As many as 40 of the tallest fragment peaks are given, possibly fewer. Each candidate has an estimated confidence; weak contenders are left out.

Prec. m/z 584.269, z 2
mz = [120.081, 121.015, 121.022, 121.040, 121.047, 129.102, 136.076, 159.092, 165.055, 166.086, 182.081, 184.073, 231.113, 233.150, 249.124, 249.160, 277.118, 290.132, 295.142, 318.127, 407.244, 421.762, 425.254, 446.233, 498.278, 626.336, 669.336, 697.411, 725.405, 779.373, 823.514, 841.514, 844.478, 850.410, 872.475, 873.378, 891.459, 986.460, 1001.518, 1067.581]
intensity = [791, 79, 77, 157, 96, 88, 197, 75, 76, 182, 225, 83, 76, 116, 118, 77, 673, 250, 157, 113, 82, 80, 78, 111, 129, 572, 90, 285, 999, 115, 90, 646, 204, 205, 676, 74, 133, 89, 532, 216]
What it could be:
* MWAPHSYLY (prob. 0.90)
Modified residues: none | Formula: C57H74N12O13S | Cleavages seen: 4 of 8 | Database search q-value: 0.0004 | Source protein: OTU domain-containing protein 4 (OTUD4, Q01804) | Protein positions: 714-722 | Stretches of unproven order: M1-W2, P4-Y7
Annotation: 182.081 is y1, 779.373 is y6, 850.410 is y7, 318.127 is b2, 873.378 is b7, 986.460 is b8, 290.132 is a2, 136.076 is immonium Y, 159.092 is immonium W

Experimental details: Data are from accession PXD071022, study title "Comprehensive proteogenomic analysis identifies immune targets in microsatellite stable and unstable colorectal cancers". The biological source of the sample is Homo sapiens. Experimental condition: material: primary tumor tissue (colon); clinical group: colorectal adenocarcinoma; extract: HLA class I peptides (W6/32 immunoprecipitation). Which protease was used? None; the peptides were measured undigested. What were the spectra measured on? Orbitrap Ascend.